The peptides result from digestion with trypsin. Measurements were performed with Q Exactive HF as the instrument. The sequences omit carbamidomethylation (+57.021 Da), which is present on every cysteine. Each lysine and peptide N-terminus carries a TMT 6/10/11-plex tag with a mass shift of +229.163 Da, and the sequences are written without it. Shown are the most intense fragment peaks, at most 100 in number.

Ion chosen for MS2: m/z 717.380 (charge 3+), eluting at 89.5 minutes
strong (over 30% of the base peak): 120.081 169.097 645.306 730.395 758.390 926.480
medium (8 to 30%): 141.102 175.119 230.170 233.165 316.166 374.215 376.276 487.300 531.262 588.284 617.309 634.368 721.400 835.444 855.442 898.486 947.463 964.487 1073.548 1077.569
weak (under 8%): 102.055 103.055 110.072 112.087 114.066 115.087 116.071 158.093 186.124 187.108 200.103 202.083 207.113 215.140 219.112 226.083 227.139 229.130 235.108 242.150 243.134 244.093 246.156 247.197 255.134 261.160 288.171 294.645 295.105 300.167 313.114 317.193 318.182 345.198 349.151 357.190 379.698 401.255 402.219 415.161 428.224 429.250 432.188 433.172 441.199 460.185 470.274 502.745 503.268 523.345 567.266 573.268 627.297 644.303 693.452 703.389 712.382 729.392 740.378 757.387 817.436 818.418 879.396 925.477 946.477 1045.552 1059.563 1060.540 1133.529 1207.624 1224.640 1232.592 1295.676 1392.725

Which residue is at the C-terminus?
Arginine (R).

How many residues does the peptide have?
The peptide has 19 residues.

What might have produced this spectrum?
* DGEGGLPAFLENSFIGAAR (confidence 0.99)

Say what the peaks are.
[(758.390, "b6"), (645.306, "b5"), (120.081, "immonium F"), (730.395, "a6"), (926.480, "b8"), (169.097, "int. PA"), (964.487, "y9"), (835.444, "y8"), (374.215, "y4"), (175.119, "y1"), (141.102, "int. PA-28"), (316.166, "int. PAF"), (721.400, "y7"), (617.309, "a5"), (487.300, "y5"), (1077.569, "y10"), (634.368, "y6"), (531.262, "b3"), (588.284, "b4"), (898.486, "a8"), (233.165, "int. FL-28"), (230.170, "whole tag"), (947.463, "y9-17"), (855.442, "b7"), (1073.548, "b9"), (1224.640, "y11"), (818.418, "y8-17"), (345.198, "b1"), (740.378, "b6-18"), (229.130, "y2-17"), (158.093, "y1-17"), (246.156, "y2"), (946.477, "y9-18"), (357.190, "y4-17"), (1045.552, "a9"), (349.151, "int. NSF"), (261.160, "int. FL"), (243.134, "int. LE"), (470.274, "y5-17"), (1295.676, "y12"), (202.083, "int. NS"), (1060.540, "y10-17"), (215.140, "int. LE-28"), (503.268, "a3"), (300.167, "y3-17"), (402.219, "b2"), (317.193, "y3"), (207.113, "int. SF-28"), (226.083, "int. EN-18"), (1392.725, "y13"), (112.087, "immonium R-17"), (627.297, "b5-18"), (102.055, "immonium E"), (817.436, "y8-18"), (242.150, "int. IGA"), (235.108, "int. SF"), (244.093, "int. EN"), (200.103, "int. GAA"), (1059.563, "y10-18"), (219.112, "int. AF"), (429.250, "int. LPAF"), (703.389, "y7-18"), (318.182, "int. FIG")]